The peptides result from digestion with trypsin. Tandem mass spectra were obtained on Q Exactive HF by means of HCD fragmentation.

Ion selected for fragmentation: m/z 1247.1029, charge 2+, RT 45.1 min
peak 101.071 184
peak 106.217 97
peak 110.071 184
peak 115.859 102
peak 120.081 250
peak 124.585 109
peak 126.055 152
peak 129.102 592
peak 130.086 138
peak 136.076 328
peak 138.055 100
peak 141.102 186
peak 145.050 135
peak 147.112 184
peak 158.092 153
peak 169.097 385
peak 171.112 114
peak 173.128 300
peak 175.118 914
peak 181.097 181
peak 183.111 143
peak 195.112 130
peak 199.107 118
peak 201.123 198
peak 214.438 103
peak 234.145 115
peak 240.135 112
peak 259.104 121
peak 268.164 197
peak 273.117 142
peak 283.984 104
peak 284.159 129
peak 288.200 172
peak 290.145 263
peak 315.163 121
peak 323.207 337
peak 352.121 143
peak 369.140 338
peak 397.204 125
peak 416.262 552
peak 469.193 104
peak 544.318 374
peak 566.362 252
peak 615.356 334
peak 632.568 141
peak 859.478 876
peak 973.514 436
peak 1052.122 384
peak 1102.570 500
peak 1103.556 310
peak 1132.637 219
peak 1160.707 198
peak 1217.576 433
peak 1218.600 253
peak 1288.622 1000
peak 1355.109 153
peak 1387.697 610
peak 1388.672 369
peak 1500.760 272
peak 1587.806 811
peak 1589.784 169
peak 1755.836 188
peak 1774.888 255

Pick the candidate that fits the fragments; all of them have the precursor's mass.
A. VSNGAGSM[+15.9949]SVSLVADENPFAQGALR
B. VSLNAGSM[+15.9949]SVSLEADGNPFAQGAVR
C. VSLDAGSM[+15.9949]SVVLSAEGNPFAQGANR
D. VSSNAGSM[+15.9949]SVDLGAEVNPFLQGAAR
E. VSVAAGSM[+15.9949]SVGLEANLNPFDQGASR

The answer is A. The number of matched b and y ions is 13 for A, 1 for B, 1 for C, 4 for D and 3 for E.

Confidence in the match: 0.99
Fragment annotation:
- 101.071: imm Q
- 120.081: imm F
- 158.092: y(1)-NH3
- 169.097: b(2)-H2O
- 171.112: int VA
- 173.128: int SL-CO
- 175.118: y(1)
- 183.111: int SL-H2O
- 201.123: int SL
- 259.104: int SNG
- 273.117: int GAGS
- 288.200: y(2)
- 416.262: y(4)
- 544.318: y(5)
- 615.356: y(6)
- 859.478: y(8)
- 973.514: y(9)
- 1102.570: y(10)
- 1217.576: y(11)
- 1288.622: y(12)
- 1387.697: y(13)
- 1500.760: y(14)
- 1587.806: y(15)